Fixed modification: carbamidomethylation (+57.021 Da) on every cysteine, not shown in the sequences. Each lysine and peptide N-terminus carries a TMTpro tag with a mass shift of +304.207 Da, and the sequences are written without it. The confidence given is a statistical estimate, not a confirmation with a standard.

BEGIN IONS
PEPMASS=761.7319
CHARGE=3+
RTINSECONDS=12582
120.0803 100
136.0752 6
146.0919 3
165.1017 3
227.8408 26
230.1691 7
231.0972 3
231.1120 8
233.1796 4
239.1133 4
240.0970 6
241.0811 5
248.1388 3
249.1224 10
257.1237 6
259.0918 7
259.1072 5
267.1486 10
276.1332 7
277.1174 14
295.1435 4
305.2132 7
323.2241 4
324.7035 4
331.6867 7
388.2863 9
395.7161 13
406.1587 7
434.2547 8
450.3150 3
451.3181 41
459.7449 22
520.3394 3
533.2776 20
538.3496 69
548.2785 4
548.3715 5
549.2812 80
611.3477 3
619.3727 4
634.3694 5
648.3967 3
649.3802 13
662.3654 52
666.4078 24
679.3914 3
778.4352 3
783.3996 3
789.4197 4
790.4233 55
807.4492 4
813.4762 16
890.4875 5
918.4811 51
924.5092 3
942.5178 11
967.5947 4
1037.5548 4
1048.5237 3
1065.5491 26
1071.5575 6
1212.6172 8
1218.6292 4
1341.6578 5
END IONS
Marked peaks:
y(1) 451.3181
y(2) 538.3496
y(3) 666.4078
y(4) 813.4762
y(5) 942.5178
y(6) 1071.5575
y(7) 1218.6292
b(1) 434.2547
b(2) 549.2812
b(3) 662.3654
b(4) 790.4233
b(5) 918.4811
b(6) 1065.5491
b(7) 1212.6172
b(8) 1341.6578
y(2)-H2O 520.3394
y(3)-H2O 648.3967
y(3)-NH3 649.3802
y(3)-H2O²⁺ 324.7035
y(5)-H2O 924.5092
b(6)-NH3 1048.5237
a(3) 634.3694
a(5) 890.4875
a(6) 1037.5548
internal-EE-CO 231.0972
internal-EE-H2O 241.0811
internal-QF-CO 248.1388
internal-FE-CO 249.1224
internal-QQ 257.1237
internal-EE 259.0918
internal-FE-H2O 259.1072
internal-FF-CO 267.1486
internal-QF 276.1332
internal-FE 277.1174
internal-FF 295.1435
internal-FEE 406.1587
immonium F 120.0803
tag ion 305.2132
Matches:
1) EDIQQFFEEFQSK [secure, 99%]
Mods: only the fixed ones
Elemental formula: C92[13C]14H157N19[15N]4O32
Calculated monoisotopic mass: 2282.1716 Da
Matched intensity: 79%
Protein match: Putative E3 ubiquitin-protein ligase UBR7 (UBR7, Q8N806)
Location: 400-412

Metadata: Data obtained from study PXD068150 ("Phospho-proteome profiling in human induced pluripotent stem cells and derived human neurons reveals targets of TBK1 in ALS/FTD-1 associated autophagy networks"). Sample: Homo sapiens. Recorded for this sample: method: TMTpro 18-plex, Orbitrap HCD MS2. The peptides come from proteins digested with trypsin. For these spectra the fragmentation method was HCD.